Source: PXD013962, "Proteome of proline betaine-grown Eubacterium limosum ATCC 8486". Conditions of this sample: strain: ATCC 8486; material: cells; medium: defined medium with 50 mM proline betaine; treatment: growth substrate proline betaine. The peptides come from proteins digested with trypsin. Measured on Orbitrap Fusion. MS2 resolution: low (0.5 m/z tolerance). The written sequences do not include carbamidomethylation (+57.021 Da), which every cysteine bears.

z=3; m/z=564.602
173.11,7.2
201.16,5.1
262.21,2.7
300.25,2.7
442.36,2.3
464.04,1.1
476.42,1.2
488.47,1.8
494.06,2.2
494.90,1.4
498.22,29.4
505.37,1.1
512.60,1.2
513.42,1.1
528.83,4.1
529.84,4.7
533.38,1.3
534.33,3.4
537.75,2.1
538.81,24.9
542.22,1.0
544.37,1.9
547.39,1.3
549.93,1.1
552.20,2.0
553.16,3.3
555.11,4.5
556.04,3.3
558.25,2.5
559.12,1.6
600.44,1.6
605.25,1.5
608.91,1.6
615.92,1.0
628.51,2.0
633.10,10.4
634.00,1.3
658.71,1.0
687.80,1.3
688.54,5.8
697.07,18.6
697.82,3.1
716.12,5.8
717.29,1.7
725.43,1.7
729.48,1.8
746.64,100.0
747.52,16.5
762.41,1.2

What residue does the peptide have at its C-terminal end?
Lysine, K.

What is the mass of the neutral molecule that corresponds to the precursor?
Mass (neutral) 1690.784 Da, computed as (m/z − 1.00728) × 3.

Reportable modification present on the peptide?
The answer is no.

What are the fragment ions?
262.21 -> y2; 633.10 -> y10²⁺; 697.07 -> y11²⁺; 746.64 -> y12²⁺; 498.22 -> y12³⁺; 201.16 -> b2; 300.25 -> b3; 716.12 -> b12²⁺; 173.11 -> a2

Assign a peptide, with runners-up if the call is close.
SIVQCEDRVEVDDK
Estimated probability: 99%